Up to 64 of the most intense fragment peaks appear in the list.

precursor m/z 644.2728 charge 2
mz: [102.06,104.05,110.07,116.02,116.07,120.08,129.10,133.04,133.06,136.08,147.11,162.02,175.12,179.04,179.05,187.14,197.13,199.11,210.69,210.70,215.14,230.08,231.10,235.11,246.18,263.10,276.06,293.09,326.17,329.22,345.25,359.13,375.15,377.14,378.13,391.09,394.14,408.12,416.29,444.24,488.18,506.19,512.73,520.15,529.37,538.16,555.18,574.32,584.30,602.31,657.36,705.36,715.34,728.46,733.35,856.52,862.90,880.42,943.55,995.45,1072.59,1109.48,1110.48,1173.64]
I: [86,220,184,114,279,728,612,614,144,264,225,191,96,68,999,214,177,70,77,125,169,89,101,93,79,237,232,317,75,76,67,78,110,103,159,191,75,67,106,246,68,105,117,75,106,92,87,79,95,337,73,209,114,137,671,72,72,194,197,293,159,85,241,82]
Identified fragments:
179.05 → y1 +C[+57.0215]
293.09 → y2 +N
408.12 → y3 +D
555.18 → y4 +F
329.22 → b3 +KVT
444.24 → b4 +D
602.31 → b6 +SA
733.35 → b7 +M
880.42 → b8 +F
995.45 → b9 +D
1109.48 → b10 +N
276.06 → y2-NH3
391.09 → y3-NH3
538.16 → y4-NH3
584.30 → b6-H2O
715.34 → b7-H2O
574.32 → a6
705.36 → a7
230.08 → DN internal
235.11 → FD-CO internal
263.10 → FD internal
375.15 → TDSA internal
377.14 → FDN internal
394.14 → MFD internal
104.05 → imm M
120.08 → imm F
133.04 → imm C(cam)
Top candidate: KVTDSAMFDNC[+57.0215] (confidence 0.99)
Mass error: +3.0 ppm
Matched intensity: 56%
Cleavages seen: 7 of 10
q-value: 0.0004
Measured neutral mass: 1286.531 Da
Stretches of unproven order: K1-T3, S5-A6

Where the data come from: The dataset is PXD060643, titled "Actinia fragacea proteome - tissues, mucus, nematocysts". Species of origin: Actinia fragacea. The sample: extract: SDT buffer protein extract, trypsin digest. Digest: trypsin. MS/MS on Q Exactive HF, fragmentation by HCD.